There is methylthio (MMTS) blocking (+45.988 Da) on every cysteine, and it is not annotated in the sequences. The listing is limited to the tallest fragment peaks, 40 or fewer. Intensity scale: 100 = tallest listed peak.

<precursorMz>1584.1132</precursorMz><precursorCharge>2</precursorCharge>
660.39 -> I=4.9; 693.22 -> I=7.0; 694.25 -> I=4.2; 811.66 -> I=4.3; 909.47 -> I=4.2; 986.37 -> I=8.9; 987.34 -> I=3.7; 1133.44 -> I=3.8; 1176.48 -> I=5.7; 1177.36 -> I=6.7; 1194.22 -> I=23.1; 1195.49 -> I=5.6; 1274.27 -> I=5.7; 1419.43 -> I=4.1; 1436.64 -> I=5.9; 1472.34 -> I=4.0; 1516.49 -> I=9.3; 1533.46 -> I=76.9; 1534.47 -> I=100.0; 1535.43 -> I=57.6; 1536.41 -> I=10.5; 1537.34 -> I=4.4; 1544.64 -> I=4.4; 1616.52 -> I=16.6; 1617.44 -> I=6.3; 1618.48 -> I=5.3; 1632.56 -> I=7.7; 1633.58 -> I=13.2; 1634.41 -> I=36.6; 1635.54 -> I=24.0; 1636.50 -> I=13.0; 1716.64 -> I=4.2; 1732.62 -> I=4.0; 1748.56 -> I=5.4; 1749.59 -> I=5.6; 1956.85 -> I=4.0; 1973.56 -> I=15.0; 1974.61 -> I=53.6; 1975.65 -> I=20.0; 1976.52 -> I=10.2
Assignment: IGDTDGAGNCEDPEDVPGCEDYYGDLDLK (0.60)
Observed mass: 3166.212 Da
Explained peaks: 660.39 (y6), 986.37 (y8), 1177.36 (b12-NH3), 1194.22 (b12), 1274.27 (b13-NH3), 1419.43 (y12-NH3), 1516.49 (y13-NH3), 1533.46 (y13), 1616.52 (b16-H2O), 1632.56 (y14), 1634.41 (b16), 1635.54 (b16 iso1), 1973.56 (y17)

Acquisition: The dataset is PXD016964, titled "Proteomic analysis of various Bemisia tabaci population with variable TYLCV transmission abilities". The sample was obtained from Bemisia tabaci. Sample conditions: material: whole adult insects; medium: cotton seedlings. Protein digestion was performed with trypsin. Acquired on LTQ Orbitrap Velos. Fragment tolerance: 0.5 m/z.